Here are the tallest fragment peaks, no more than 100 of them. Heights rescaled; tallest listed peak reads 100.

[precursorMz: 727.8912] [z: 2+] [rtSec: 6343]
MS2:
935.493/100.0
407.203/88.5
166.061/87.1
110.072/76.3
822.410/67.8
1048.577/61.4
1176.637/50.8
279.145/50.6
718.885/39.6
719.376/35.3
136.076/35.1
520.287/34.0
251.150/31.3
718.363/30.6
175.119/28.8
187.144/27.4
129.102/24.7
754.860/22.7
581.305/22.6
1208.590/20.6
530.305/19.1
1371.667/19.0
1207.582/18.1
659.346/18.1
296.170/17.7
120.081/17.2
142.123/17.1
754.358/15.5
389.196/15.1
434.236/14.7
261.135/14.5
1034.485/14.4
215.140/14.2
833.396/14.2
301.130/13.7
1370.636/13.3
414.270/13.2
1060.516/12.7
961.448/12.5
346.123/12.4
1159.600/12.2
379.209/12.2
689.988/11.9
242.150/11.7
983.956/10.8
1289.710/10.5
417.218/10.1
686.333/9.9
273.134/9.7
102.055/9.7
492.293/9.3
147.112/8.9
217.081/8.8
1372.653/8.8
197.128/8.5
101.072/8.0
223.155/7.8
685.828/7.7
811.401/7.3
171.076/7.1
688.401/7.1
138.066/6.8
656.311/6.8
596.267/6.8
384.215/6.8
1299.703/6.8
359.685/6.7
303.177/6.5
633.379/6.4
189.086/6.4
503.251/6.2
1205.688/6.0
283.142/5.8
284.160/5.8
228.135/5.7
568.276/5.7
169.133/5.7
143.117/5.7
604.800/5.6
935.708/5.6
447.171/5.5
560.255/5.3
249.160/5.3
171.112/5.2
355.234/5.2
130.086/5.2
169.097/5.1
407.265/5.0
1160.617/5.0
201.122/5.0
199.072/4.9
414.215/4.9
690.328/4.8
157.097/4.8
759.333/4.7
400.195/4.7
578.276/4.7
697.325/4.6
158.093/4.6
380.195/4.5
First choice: [+27.9949]-HLQIIYEINQR - fairly confident
Modifications: formylation on the N-terminus | Elemental formula: C65H103N19O19 | Calculated monoisotopic mass: 1453.7678 Da | Explained intensity: 59% | Cleavages seen: 10 of 10 | Observed mass: 1453.768 Da | Stretches of unproven order: none
Marked peaks: y7 935.493; b3 407.203; b1 166.061; H immonium 110.072; y6 822.410; y8 1048.577; y9 1176.637; b2 279.145; p-H2O²⁺ 718.885; p-NH3²⁺ 719.376; Y immonium 136.076; b4 520.287; a2 251.150; y1 175.119; y4 530.305; y5 659.346; b3-H2O 389.196; b2-H2O 261.135; y9-NH3 1159.600; a3 379.209; internal-LQ 242.150; y10 1289.710; y3 417.218; E immonium 102.055; a4 492.293; Q immonium 101.072; a1 138.066; y2 303.177; internal-IN 228.135; internal-LQI 355.234; y3-NH3 400.195; y1-NH3 158.093

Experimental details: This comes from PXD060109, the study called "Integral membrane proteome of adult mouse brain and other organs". Taxonomy: Mus musculus. Sample details: genotype: wild type; material: skeletal muscle; extract: integral membrane fraction (carbonate-extracted); time: adult. Proteins were proteolysed with trypsin.